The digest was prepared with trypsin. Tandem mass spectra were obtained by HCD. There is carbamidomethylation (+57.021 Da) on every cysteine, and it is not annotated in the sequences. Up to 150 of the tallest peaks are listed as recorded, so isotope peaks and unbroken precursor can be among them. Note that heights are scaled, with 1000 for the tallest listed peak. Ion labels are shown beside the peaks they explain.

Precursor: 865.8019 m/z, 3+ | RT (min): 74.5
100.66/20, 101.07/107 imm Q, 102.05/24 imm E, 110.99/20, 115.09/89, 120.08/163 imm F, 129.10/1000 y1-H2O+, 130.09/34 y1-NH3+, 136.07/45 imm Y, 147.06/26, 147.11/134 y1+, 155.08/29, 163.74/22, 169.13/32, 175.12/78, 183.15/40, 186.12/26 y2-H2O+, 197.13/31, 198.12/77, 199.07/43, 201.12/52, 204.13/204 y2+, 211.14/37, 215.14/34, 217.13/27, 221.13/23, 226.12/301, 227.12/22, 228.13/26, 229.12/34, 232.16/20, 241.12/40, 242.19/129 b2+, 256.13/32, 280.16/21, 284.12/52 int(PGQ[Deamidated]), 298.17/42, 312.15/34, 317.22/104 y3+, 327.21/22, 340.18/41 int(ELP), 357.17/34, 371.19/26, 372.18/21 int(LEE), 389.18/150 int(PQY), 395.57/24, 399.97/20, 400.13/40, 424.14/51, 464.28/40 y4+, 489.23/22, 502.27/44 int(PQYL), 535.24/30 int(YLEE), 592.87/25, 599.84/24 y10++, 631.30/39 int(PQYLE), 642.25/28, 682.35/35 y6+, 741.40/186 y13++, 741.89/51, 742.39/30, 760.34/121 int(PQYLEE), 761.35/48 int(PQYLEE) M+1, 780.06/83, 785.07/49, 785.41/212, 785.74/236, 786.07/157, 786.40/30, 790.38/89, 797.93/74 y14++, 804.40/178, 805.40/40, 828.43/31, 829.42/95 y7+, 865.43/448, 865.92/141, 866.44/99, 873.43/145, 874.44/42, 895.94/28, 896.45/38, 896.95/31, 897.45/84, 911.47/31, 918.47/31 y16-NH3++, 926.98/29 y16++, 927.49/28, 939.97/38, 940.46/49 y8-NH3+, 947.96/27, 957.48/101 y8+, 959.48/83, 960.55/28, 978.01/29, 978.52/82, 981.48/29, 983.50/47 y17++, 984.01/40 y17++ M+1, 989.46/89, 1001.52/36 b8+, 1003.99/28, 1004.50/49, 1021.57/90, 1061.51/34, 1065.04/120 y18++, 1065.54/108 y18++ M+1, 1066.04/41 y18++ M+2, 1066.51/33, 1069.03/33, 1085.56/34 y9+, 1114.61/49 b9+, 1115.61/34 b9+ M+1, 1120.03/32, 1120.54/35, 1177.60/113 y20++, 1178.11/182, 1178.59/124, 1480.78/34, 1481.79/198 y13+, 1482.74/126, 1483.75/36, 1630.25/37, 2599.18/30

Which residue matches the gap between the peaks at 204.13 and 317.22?
Delta = 113.09; match: leucine or isoleucine (L/I) (residue mass 113.08).

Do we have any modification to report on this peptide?
Reportable modification: yes; deamidation on Q12.

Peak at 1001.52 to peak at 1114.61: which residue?
The spacing comes out at 113.09. That corresponds to leucine or isoleucine (L/I), residue mass 113.08.

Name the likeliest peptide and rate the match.
LKPQYLEELPGQ[Deamidated]LKQFSMFLGK
Confidence: 0.99
Other contenders: n/a

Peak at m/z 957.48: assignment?
The peak at m/z 957.48 is the ion y8+, which here means the last 8 residues (QFSMFLGK), charge 1+.

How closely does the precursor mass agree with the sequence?
A theoretical m/z of 865.8012 puts the error at +0.8 ppm.

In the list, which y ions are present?
y1, y2, y3, y4, y6, y7, y8, y9, y10, y13, y14, y16, y17, y18 and y20.